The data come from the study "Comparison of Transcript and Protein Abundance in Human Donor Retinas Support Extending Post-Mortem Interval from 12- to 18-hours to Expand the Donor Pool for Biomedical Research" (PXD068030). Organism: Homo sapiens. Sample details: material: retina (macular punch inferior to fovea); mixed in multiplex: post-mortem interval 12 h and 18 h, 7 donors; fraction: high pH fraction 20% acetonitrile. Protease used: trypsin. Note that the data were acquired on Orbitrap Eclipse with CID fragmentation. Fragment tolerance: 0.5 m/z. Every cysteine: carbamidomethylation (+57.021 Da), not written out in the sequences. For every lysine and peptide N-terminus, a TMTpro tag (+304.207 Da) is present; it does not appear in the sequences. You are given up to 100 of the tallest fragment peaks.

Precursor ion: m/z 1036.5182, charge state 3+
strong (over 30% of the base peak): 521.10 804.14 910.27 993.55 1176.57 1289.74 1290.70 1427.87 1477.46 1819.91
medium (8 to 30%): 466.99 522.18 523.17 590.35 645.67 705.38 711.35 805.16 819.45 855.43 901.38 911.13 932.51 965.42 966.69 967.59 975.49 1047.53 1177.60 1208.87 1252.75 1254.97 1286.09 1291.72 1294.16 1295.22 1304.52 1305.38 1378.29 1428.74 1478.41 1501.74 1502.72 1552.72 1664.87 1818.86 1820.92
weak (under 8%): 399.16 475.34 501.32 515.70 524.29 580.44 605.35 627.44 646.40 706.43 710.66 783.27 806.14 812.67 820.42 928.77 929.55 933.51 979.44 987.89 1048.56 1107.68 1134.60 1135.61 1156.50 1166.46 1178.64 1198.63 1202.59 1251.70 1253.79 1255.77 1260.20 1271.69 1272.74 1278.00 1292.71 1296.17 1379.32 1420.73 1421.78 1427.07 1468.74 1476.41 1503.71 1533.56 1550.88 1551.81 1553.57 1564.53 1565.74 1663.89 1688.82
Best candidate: GIDDNLDEIPDGEMPQVDHLVFVVH
Estimated confidence: very strong
Mods: only the fixed ones
Monoisotopic mass: 3106.5242 Da
Precursor error: +2.8 ppm
Source protein: SEC23-interacting protein (SEC23IP, Q9Y6Y8)
Taxon: Homo sapiens
Measured neutral mass: 3106.533 Da
Cleavage: one end was not made by the enzyme
Stretches of unproven order: G1-I2, I9-D11, G12-E13, P15-V17, D18-L20, F22-H25
Peak identities:
501.32  y4
965.42  y8
1289.74  y11
1420.73  y12
711.35  y12++
804.14  y14++
966.69  y17++
475.34  b2
590.35  b3
705.38  b4
819.45  b5
932.51  b6
466.99  b6++
1047.53  b7
1176.57  b8
1501.74  b11
1254.97  b20++
1304.52  b21++
1295.22  b21-H2O++
645.67  y11++ or b9++
910.27  y16++ or b14++
1818.86  y16 or b14
706.43  b4 M+1
820.42  b5 M+1
933.51  b6 M+1
1048.56  b7 M+1
1177.60  b8 M+1
1290.70  y11 M+1
1421.78  y12 M+1
1502.72  b11 M+1